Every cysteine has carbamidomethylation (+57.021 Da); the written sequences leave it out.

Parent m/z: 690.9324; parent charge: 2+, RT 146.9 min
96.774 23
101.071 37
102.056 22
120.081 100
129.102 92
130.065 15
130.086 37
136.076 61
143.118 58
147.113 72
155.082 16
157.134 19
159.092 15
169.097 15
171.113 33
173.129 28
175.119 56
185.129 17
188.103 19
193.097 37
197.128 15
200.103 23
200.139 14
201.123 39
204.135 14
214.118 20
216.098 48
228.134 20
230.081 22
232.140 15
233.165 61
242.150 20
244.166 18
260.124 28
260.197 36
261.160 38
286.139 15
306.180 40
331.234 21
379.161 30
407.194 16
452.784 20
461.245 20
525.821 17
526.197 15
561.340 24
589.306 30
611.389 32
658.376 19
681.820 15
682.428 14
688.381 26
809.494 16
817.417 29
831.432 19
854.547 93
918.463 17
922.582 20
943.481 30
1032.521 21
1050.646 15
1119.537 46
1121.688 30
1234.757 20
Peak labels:
101.071  imm. Q
102.056  imm. E
129.102  y(1)-H2O
130.086  y(1)-NH3
147.113  y(1)
260.197  y(2)
331.234  y(3)
452.784  b(8)-H2O++
525.821  b(9)++
561.340  b(10)++
611.389  b(5)
682.428  precursor-NH3++
809.494  b(7)
922.582  b(8)
1050.646  b(9)
1121.688  b(10)
1234.757  b(11)
Candidate peptides:
1) RLVLEPTLQALK - high
Elemental formula: C63H113N17O17; Backbone bonds with an ion: 6 of 11; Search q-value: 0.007; Order not fixed by the main ion series: R1-E5, P6-T7

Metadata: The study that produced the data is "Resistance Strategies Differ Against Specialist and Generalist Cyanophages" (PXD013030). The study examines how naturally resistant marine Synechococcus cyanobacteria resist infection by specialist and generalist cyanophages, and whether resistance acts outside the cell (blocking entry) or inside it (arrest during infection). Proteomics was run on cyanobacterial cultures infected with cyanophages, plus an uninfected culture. The sample: organism: Synechococcus; treatment: cyanophage infection. For digestion, trypsin was used. Fragment spectra were generated by HCD and measured on Q Exactive.